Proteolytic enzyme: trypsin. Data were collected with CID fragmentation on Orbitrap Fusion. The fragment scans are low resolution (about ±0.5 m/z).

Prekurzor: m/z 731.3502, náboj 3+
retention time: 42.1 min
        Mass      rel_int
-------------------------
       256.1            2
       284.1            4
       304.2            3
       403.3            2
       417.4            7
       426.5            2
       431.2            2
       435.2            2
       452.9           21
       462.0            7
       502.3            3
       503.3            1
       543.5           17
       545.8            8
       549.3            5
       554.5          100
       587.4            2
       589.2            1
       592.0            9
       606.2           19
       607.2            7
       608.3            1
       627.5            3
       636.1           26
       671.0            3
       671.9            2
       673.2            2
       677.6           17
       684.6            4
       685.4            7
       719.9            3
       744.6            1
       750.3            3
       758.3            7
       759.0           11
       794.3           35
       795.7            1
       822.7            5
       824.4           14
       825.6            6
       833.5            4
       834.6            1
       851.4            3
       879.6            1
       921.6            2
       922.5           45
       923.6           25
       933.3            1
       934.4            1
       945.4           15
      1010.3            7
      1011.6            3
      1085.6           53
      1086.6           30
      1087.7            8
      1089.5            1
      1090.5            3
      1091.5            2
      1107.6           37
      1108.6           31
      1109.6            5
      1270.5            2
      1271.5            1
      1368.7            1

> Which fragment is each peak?
304.2 y2 +ER, 435.2 y3 +M, 549.3 y4 +N, 606.2 y5 +G, 824.4 y7 +FA, 1010.3 y8 +W, 1107.6 y9 +P, 554.5 y9++, 636.1 y10++ +Y, 750.3 b4, 851.4 b5 +T, 922.5 b6 +A, 1085.6 b7 +Y, 543.5 b7++, 592.0 b8++ +P, 1368.7 b9 +W, 758.3 b10++ +F, 794.3 b11++ +A, 945.4 b14++ +GNM, 1090.5 y9-NH3, 833.5 b5-H2O, 607.2 y5 13C, 834.6 b5-H2O 13C, 923.6 b6 13C, 1086.6 b7 13C, 1091.5 y9-NH3 13C, 1108.6 y9 13C

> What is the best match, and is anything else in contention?
[TMT6plex]-EIDYTAYPWFAGNMER [high]

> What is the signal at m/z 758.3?
m/z 758.3 is b10++: the first 10 residues (EIDYTAYPWF), charge 2+.

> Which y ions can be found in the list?
y2, y3, y4, y5, y7, y8, y9 and y10.